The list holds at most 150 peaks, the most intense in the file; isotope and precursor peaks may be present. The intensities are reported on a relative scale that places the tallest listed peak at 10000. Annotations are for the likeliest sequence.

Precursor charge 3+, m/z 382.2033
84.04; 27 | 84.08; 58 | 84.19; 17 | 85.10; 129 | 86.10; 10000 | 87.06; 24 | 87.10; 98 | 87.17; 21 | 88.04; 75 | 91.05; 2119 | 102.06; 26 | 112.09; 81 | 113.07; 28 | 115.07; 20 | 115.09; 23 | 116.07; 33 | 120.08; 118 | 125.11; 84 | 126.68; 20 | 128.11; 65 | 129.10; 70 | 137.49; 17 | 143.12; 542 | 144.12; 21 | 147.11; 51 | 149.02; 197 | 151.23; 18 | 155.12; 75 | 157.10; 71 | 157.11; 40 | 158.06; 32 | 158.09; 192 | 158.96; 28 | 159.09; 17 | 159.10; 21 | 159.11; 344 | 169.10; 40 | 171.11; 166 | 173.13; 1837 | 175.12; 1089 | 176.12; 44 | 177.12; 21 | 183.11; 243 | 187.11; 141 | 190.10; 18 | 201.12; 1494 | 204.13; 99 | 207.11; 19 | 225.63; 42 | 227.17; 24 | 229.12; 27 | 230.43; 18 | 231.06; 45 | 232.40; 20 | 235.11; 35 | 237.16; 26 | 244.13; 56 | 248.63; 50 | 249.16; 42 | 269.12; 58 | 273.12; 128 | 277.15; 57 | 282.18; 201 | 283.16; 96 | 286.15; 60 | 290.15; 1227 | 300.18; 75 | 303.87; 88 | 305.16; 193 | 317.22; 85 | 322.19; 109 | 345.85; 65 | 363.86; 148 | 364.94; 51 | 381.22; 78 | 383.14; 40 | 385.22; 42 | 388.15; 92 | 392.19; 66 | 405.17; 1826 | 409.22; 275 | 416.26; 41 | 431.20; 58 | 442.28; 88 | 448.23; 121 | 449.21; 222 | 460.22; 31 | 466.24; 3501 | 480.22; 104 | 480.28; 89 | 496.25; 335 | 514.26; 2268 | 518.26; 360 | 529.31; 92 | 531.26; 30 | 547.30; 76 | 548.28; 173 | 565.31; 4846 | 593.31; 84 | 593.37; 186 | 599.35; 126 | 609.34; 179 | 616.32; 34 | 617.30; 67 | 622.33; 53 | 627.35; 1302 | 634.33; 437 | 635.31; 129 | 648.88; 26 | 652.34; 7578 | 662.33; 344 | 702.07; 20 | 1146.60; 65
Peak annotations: 175.12 = y1 | 290.15 = y2 | 405.17 = y3 | 518.26 = y4 | 286.15 = b2 | 514.26 = b4 | 627.35 = b5 | 157.11 = y1-H2O | 158.09 = y1-NH3 | 273.12 = y2-NH3 | 388.15 = y3-NH3 | 269.12 = b2-NH3 | 496.25 = b4-H2O | 248.63 = b4-H2O(2+) | 609.34 = b5-H2O | 102.06 = a1 | 599.35 = a5 | 201.12 = int(LD-CO) | 227.17 = int(LI) | 229.12 = int(LD) | 231.06 = int(DD) | 385.22 = int(RLD) | 84.04 = E-H2O immonium | 86.10 = L/I immonium | 88.04 = D immonium | 112.09 = R-NH3 immonium | 87.10 = L/I immonium+i | 159.09 = y1-NH3+i | 176.12 = y1+i
Interpretation: ERLDLIDDR
Reliability: secure, 99%
Modifications: none; Formula: C47H81N15O18; Explained intensity: 44%; Bonds covered: 6 of 8; Observed mass: 1143.588 Da; Residues whose order the peaks leave open: E1-R2, L3-D4

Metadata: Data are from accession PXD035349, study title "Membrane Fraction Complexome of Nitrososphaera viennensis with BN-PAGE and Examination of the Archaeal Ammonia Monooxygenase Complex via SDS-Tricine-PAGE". The biological material was derived from Nitrososphaera viennensis EN76. Experimental condition: strain: EN76; material: membrane fraction; medium: freshwater medium with ammonium chloride and pyruvate; setting: continuous bioreactor culture; extract: n-dodecyl-beta-D-maltoside solubilised membrane proteins, gel bands. Proteins were digested with trypsin. Run on Q Exactive HF. Note that fragments of known charge are reported as if singly charged.